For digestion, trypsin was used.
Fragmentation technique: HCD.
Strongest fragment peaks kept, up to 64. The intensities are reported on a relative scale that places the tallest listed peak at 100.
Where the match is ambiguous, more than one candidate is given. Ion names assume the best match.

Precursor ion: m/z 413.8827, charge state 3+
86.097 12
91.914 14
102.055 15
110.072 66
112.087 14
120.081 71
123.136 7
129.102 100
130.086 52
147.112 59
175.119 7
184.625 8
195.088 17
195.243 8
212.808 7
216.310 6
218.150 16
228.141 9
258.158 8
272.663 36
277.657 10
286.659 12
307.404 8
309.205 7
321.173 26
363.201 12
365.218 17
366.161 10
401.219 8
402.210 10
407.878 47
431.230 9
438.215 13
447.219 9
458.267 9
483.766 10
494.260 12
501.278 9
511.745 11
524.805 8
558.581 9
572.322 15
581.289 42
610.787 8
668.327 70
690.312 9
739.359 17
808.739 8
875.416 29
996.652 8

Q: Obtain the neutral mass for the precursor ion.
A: It comes to 1238.626 Da, via (m/z − 1.00728) × 3.

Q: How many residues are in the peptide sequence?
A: 11 residues in total.

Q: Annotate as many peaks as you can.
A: {"y1 +K": 147.11, "y2 +A": 218.15, "y3 +F": 365.22, "y4 +E": 494.26, "y5 +S": 581.29, "y6 +S": 668.33, "y7 +A": 739.36, "b4": 501.28, "b5 +A": 572.32, "b5++": 286.66, "b8 +SSE": 875.42, "b8++": 438.22, "b9++ +F": 511.75, "y1-H2O": 129.10, "y1-NH3": 130.09, "b5-H2O++": 277.66, "b6-H2O++": 321.17, "parent-H2O+++": 407.88, "Imm-E": 102.06, "Imm-R-NH3": 112.09, "Imm-F": 120.08}

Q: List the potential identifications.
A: RKSEASSEFAK
Estimated confidence: 0.99

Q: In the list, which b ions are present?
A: b4, b5, b8 and b9.

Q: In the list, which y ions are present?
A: y1, y2, y3, y4, y5, y6 and y7.

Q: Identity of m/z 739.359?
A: Ion y7 is the peak at m/z 739.359: the last 7 residues (ASSEFAK), charge 1+.